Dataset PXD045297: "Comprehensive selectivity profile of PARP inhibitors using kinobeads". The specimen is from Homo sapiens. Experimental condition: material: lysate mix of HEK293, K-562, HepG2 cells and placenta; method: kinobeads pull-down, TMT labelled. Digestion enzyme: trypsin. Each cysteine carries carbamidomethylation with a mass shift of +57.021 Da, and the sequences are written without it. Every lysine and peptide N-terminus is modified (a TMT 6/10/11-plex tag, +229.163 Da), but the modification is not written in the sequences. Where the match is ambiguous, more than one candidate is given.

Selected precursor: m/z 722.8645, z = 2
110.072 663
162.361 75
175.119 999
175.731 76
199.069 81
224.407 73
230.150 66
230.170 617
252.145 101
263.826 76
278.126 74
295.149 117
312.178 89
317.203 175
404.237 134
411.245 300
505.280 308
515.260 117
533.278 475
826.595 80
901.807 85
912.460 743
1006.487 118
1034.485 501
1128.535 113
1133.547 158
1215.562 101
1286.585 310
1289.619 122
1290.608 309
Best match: SSEPSTSEVHR (0.99)
Error: -0.8 ppm
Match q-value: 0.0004
Protein: Isoform 3 of Tyrosine-protein kinase Fer (FER, P16591-3)
Organism: Homo sapiens
Cleavage: one end was not made by the enzyme
Stretches of unproven order: P4-E8
Ions assigned: 110.072 = H immonium, 175.119 = y1, 230.170 = tag ion, 295.149 = y2-NH3, 312.178 = y2, 317.203 = b1, 404.237 = b2, 411.245 = y3, 505.280 = a3, 515.260 = b3-H2O, 533.278 = b3, 912.460 = y8, 1006.487 = a8, 1034.485 = b8, 1128.535 = y10, 1133.547 = b9